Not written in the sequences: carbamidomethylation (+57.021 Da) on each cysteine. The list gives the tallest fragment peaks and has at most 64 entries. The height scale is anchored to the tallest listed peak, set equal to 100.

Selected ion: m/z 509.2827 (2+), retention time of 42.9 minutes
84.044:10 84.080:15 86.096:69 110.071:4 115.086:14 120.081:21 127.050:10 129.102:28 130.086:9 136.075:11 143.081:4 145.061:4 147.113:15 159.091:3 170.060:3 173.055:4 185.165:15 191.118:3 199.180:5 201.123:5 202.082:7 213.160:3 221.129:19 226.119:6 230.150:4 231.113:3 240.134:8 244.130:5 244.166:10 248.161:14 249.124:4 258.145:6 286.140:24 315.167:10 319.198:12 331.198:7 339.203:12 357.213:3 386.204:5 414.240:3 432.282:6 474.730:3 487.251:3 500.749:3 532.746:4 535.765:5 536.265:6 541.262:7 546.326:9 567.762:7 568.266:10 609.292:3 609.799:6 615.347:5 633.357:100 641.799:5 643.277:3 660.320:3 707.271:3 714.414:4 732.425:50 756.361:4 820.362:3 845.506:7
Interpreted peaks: 147.113 y(1) | 248.161 y(2) | 319.198 y(3) | 432.282 y(4) | 546.326 y(5) | 633.357 y(6) | 732.425 y(7) | 845.506 y(8) | 173.055 b(2) | 286.140 b(3) | 129.102 y(1)-H2O | 130.086 y(1)-NH3 | 230.150 y(2)-H2O | 615.347 y(6)-H2O | 714.414 y(7)-H2O | 145.061 a(2) | 258.145 a(3) | 185.165 internal LV-CO | 202.082 internal SN | 213.160 internal LV | 315.167 internal SNL | 386.204 internal SNLA | 84.080 K-NH3 immonium | 86.096 L/I immonium
Possible identities:
1) GDLVSNLATK | 0.99
Calculated mass: 1016.5502 Da; Precursor mass error: +0.6 ppm; Protein's organism: Pisum sativum

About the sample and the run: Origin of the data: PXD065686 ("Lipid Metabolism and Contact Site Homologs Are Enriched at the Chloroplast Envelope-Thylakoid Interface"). Sampled organism(s): Lathyrus oleraceus. Conditions of this sample: material: chloroplast membrane fraction; extract: sucrose gradient membrane fraction, in-gel tryptic digest. The protease used was trypsin. The instrument was Orbitrap Eclipse.